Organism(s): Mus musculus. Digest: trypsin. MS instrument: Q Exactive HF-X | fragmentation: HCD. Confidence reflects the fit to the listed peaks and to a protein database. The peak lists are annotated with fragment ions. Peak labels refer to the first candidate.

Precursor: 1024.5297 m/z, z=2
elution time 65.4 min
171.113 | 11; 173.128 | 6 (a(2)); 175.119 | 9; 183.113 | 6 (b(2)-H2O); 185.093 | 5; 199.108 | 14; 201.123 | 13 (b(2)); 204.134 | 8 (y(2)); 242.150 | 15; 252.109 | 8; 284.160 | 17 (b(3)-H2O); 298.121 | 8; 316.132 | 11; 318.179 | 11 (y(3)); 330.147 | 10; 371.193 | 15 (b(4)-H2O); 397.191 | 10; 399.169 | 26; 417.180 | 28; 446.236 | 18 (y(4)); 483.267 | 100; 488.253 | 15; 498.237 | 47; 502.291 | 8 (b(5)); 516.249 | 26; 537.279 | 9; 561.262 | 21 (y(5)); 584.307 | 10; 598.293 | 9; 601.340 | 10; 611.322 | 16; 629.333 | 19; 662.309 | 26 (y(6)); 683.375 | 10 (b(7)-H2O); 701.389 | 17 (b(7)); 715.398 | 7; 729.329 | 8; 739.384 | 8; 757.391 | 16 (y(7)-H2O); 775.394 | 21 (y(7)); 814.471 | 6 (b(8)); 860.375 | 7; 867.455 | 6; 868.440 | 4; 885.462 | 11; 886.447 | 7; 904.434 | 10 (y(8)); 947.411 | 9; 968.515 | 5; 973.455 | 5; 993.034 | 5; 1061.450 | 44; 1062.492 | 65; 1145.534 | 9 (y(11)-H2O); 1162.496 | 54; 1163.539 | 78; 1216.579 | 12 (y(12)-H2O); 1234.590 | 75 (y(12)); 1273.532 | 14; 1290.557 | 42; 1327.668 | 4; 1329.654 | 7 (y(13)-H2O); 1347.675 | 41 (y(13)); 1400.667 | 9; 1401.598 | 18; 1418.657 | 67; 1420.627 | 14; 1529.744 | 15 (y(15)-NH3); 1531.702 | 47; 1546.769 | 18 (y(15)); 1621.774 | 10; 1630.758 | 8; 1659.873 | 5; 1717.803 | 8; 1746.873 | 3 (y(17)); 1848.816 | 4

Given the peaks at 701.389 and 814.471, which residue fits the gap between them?
Peak-to-peak difference 113.082; matches leucine or isoleucine (L/I), residue mass 113.084.

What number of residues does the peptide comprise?
20 residues in total.

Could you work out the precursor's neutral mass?
Using (m/z − 1.00728) × 2, the mass is 2047.045 Da.

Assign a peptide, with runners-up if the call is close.
#1 VTTSLQALATGTELTDQNGK, 0.99
Another precursor seems to contribute: TPMSVLQQTGGSMMDGPGPR (2+, m/z 1023.97): 175.119 (y(1)); 199.108 (b(2)); 330.147 (b(3)); 417.180 (b(4)); 483.267 (y(5)); 516.249 (b(5)); 598.293 (y(6)); 629.333 (b(6)); 729.329 (y(7)); 860.375 (y(8)); 947.411 (y(9)); 1061.450 (y(11)); 1162.496 (y(12)); 1290.557 (y(13)); 1531.702 (y(15)); 1630.758 (y(16)); 1717.803 (y(17))